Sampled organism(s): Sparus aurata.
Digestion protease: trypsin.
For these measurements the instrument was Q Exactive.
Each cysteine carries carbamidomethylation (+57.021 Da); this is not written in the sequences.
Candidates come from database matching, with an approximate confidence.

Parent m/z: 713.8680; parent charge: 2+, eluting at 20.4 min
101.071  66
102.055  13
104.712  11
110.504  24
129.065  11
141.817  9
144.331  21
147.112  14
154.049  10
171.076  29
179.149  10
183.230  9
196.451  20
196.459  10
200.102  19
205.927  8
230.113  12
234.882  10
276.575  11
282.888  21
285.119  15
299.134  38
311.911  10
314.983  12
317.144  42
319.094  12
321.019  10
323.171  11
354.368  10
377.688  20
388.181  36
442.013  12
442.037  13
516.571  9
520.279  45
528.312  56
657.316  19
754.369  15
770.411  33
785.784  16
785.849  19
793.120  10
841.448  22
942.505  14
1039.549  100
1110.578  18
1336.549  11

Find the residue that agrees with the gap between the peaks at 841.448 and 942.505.
Gap of 101.057 observed, consistent with residue mass 101.048 for threonine (T).

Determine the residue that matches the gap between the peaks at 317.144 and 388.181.
Here the gap is 71.037, a match for alanine (A) with its residue mass of 71.037.

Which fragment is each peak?
y1 (147.112), y5 (528.312), y8 (770.411), y9 (841.448), y10 (942.505), y11 (1039.549), y11++ (520.279), y12 (1110.578), b3 (317.144), b4 (388.181), b7 (657.316), b2-H2O (171.076), b3-H2O (299.134), internal-AG (129.065), internal-QA (200.102), internal-TQ (230.113), Q immonium (101.071)

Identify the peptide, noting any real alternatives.
STQAPTAGGQPANVK
ID confidence: very strong

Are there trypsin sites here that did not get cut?
None.

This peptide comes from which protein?
AT-rich interaction domain 1A (ARID1A, A0A671W504), residues 190 to 204.

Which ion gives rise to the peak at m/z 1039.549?
m/z 1039.549 is y11: the last 11 residues (PTAGGQPANVK), charge 1+.

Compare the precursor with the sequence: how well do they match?
Compared with the calculated m/z (713.8679), the error amounts to +0.2 ppm.